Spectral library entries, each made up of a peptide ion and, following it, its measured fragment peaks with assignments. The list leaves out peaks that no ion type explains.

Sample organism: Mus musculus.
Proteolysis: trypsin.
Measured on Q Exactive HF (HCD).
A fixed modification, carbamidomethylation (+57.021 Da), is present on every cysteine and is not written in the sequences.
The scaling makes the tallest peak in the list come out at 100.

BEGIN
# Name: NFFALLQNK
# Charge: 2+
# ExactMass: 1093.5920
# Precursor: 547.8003
m/z	Abundance	assignment
120.080	100.0	imm F
129.102	18.0	y1-18
130.086	17.5	y1-17
147.112	9.2	y1
157.133	2.0	internal-AL-28
185.128	6.0	internal-AL
191.117	4.4	internal-FA-28
199.180	5.6	internal-LL-28
214.154	4.6	internal-LQ-28
219.112	11.8	internal-FA
227.174	3.7	internal-LL
234.123	88.8	a2
242.149	51.0	internal-LQ
243.107	4.4	internal-QN
244.128	3.9	y2-17
245.091	4.7	b2-17
261.155	24.7	y2
262.117	19.7	b2
298.211	4.1	internal-ALL
332.195	12.5	internal-FAL
355.231	6.2	internal-LLQ
371.201	12.3	y3-18
372.185	20.2	y3-17
389.212	13.7	y3
391.174	4.2	b3-18
392.159	4.5	b3-17
409.185	20.0	b3
502.297	18.3	y4
615.379	14.3	y5
686.416	22.9	y6
833.485	23.2	y7
END
Confidence: firm

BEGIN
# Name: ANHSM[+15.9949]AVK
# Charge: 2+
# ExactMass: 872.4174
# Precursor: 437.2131
m/z	Abundance	assignment
129.102	100.0	y1-18
130.086	80.7	y1-17
147.112	79.6	y1
158.091	9.5	a2
169.060	14.1	b2-17
186.086	5.9	b2
246.180	7.8	y2
305.135	12.0	b3-18
306.114	14.4	b3-17
312.676	17.9	y6-64^2+
323.144	14.5	b3
344.676	14.2	y6^2+
400.252	5.7	y4-64
405.215	6.1	parent-64^2+
410.174	6.3	b4
443.168	6.9	internal-HSM[+15.9949]A
487.286	24.6	y5-64
493.213	5.7	b5-64
540.187	5.9	b5-17
551.285	17.5	y5
557.214	13.9	b5
564.248	9.1	b6-64
600.255	7.0	a6
611.219	9.1	b6-17
624.344	16.0	y6-64
628.248	15.9	b6
688.342	6.4	y6
END
Confidence: firm

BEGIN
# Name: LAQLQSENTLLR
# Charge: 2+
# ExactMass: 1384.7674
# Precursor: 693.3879
m/z	Abundance	assignment
157.133	21.5	a2
175.119	83.4	y1
185.127	30.1	b2
313.186	75.7	b3
616.380	21.0	y5
832.453	100.0	y7
943.466	23.9	y8-17
960.504	82.7	y8
1073.588	82.4	y9
END
Confidence: firm

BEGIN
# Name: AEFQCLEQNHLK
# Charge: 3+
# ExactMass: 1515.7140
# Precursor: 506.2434
m/z	Abundance	assignment
120.081	100.0	imm F
129.102	19.8	y1-18
130.086	17.3	y1-17
133.043	8.0	imm C(cam)
147.112	20.4	y1
173.092	58.8	a2
201.087	24.6	b2
246.126	14.4	internal-CL-28
251.149	8.4	internal-HL
252.108	5.5	internal-NH
260.196	10.6	y2
274.121	5.8	internal-CL
276.133	19.5	internal-FQ
397.254	8.4	y3
436.163	5.5	internal-FQC
511.300	7.7	y4
576.282	6.2	y9-18^2+
576.777	6.8	y9-17^2+
622.328	10.6	y5-17
639.356	9.1	y5
750.385	7.2	y6-18
751.374	5.6	y6-17
768.398	16.8	y6
881.480	11.0	y7
1024.486	4.6	y8-17
1041.506	16.3	y8
END
Confidence: firm